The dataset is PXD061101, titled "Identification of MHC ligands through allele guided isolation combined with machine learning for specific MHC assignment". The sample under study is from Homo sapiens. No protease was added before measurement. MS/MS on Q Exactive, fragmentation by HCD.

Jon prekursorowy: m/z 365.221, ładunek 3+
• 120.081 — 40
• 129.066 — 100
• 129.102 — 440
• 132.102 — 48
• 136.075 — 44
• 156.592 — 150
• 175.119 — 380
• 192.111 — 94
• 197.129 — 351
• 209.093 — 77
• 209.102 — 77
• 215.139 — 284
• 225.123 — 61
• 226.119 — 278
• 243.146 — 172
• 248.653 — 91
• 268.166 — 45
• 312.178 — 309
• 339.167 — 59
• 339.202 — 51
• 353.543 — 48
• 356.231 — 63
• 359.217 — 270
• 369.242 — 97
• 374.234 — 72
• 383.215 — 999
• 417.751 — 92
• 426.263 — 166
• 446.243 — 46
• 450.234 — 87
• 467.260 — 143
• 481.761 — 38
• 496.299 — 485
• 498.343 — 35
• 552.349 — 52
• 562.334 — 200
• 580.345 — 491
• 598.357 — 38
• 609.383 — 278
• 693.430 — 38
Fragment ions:
156.592 → y2 2+
175.119 → y1
192.111 → y3 2+
209.102 → int(AH)
215.139 → a2
225.123 → b2-H2O
243.146 → int(NK)
248.653 → y4 2+
312.178 → y2
339.167 → b3-H2O
356.231 → int(INK)
359.217 → prec-H2O 3+
369.242 → y6 2+
383.215 → y3
417.751 → y7-NH3 2+
426.263 → y7 2+
467.260 → b4-H2O
496.299 → y4
580.345 → b5-H2O
598.357 → b5
609.383 → y5
693.430 → b6-H2O
Call: EINKLLAHR (secure, 99%)
Modifications: none | Elemental formula: C48H84N16O13 | Calculated monoisotopic mass: 1092.6404 Da | Matched intensity: 70% | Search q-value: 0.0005 | Observed mass: 1092.641 Da | Order not shown by the fragments: E1-I2